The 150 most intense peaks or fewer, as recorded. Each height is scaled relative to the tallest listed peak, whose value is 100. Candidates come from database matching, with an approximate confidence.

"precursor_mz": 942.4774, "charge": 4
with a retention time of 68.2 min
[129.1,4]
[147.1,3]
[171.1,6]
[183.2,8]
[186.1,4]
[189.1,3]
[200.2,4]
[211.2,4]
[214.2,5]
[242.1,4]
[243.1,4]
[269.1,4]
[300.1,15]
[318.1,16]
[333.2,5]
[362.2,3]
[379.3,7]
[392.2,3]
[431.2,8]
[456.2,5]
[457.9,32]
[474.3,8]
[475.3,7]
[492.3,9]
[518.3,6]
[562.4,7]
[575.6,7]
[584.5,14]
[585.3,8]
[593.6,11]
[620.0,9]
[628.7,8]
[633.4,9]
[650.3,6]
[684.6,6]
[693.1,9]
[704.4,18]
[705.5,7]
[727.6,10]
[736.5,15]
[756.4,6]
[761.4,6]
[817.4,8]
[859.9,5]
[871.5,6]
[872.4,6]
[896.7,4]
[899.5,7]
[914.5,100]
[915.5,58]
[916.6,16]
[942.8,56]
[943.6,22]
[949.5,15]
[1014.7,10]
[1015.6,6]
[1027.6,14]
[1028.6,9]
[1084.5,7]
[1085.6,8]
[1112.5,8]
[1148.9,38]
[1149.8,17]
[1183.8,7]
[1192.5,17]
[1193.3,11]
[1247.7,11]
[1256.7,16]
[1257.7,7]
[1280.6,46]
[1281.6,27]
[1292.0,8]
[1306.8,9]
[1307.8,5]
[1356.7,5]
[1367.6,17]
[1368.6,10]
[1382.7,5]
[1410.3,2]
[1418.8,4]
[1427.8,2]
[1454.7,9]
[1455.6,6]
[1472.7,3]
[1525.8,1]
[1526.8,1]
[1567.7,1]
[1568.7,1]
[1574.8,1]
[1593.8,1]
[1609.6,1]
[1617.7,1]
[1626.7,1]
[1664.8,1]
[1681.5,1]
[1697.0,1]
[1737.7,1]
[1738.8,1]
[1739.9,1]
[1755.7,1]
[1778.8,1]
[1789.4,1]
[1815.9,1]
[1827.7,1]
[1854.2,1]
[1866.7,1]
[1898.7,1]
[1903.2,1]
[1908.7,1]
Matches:
1. QIHLPYFGQTAQSPSDMKPDGNAQQLPIAATSVGAK - very strong
Elemental formula: C165H260N46O53S; Mass error: +0.5 ppm; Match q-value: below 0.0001; Precursor neutral mass: 3765.880 Da
Peak annotations: 147.1 y1, 562.4 y6, 633.4 y7, 704.4 y8, 817.4 y9, 914.5 y10, 457.9 y10++, 1027.6 y11, 1148.9 y23++, 1192.5 y24++, 1292.0 y26++, 242.1 b2, 379.3 b3, 492.3 b4, 899.5 b7, 1084.5 b9, 593.6 b10++, 1256.7 b11, 628.7 b11++, 693.1 b12++, 736.5 b13++, 1306.8 b24++, 129.1 y1-H2O, 200.2 y2-H2O, 362.2 b3-NH3, 474.3 b4-H2O, 584.5 b10-H2O++, 620.0 b11-H2O++, 1367.6 b12-NH3, 1454.7 b13-NH3, 1112.5 b20-H2O++, 214.2 a2, 1356.7 a12, 705.5 y8 isotope, 915.5 y10 isotope, 1028.6 y11 isotope, 1257.7 b11 isotope, 1368.6 b12-NH3 isotope, 1455.6 b13-NH3 isotope

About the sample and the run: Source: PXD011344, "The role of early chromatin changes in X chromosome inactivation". Sample origin: Mus musculus. Conditions of this sample: strain: TX1072 female embryonic stem cell line or derived clone; material: embryonic stem cell nuclear extract; extract: anti-FLAG immunoprecipitation, on-bead digest. Digested with trypsin. Instrument and fragmentation method: Orbitrap Fusion, HCD. Fragment tolerance: 0.5 m/z.